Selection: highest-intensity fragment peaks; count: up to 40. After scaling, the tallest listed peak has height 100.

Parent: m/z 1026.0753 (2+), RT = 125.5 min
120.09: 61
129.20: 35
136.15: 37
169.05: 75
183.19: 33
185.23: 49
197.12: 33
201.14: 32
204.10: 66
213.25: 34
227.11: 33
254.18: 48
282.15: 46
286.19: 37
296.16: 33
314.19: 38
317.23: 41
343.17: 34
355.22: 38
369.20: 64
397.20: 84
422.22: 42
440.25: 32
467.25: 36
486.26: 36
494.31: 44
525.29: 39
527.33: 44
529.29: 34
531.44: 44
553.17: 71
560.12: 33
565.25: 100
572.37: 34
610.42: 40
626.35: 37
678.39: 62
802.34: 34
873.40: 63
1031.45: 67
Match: [-18.0106]-EIATPAISALASAASALDVIGK
Assignment confidence: likely
Other possibilities: none close
Peak labels: b6 565.25, b4 397.20, y11 1031.45, y2 204.10, y9 873.40, b7 678.39, b5 494.31, y5 531.44, y3 317.23, y8 802.34, a2 197.12, b3 296.16

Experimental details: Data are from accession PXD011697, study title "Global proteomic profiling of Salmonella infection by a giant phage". The sample analysed here came from Salmonella phage SPN3US. The sample: material: cells; medium: M9CA medium with glucose. Digest: trypsin. Instrument used: Orbitrap Fusion Lumos. Fragment m/z values are accurate only to about 0.5.